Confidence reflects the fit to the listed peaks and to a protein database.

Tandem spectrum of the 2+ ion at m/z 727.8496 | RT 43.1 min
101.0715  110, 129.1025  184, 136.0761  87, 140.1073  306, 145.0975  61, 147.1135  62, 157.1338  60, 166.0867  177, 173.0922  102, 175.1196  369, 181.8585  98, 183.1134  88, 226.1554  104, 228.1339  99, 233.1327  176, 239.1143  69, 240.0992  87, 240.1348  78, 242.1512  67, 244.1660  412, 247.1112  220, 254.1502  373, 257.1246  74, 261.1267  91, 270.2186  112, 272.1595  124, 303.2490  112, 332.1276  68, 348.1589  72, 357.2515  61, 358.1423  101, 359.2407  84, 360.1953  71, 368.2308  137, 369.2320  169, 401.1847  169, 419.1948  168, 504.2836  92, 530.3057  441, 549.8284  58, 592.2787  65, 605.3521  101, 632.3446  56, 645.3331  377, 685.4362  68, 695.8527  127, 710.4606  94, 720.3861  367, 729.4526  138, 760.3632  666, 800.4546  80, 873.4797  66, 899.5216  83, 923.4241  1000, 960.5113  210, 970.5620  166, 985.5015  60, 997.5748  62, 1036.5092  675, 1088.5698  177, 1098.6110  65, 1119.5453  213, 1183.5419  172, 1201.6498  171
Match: ATVM[Oxidation]LYDDGNK[Propionyl]R
Confidence: 90%
Alternatives: n/a
Modified residues: oxidation on M4 and propionylation on K11
Elemental formula: C61H99N17O22S
Mass error: -1.7 ppm
Bond coverage: 9 of 11
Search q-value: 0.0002
Protein match: Vasodilator-stimulated phosphoprotein (VASP, P50552)
Observed mass: 1453.685 Da
Order not fixed by the main ion series: A1-T2, G9-N10
Identified fragments: imm. Y = 136.0761; a2 = 145.0975; b2 = 173.0922; y1 = 175.1196; int. M[Oxidation]L-CO = 233.1327; a3 = 244.1660; int. VM[Oxidation] = 247.1112; b3-H2O = 254.1502; int. M[Oxidation]L = 261.1267; b3 = 272.1595; int. TVM[Oxidation] = 348.1589; y2 = 359.2407; int. VM[Oxidation]L = 360.1953; b4-H2O = 401.1847; b4 = 419.1948; y4 = 530.3057; y9 2+ = 592.2787; y5 = 645.3331; precursor-CH4SO 2+ = 695.8527; y6 = 760.3632; y7 = 923.4241; y8 = 1036.5092; y9-CH4SO = 1119.5453; y9 = 1183.5419

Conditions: Organism(s): Homo sapiens. Recorded for this sample: strain: U2OS; material: cells (histone gel bands from total extract). The sample was digested using trypsin. Instrument: Q Exactive HF, HCD.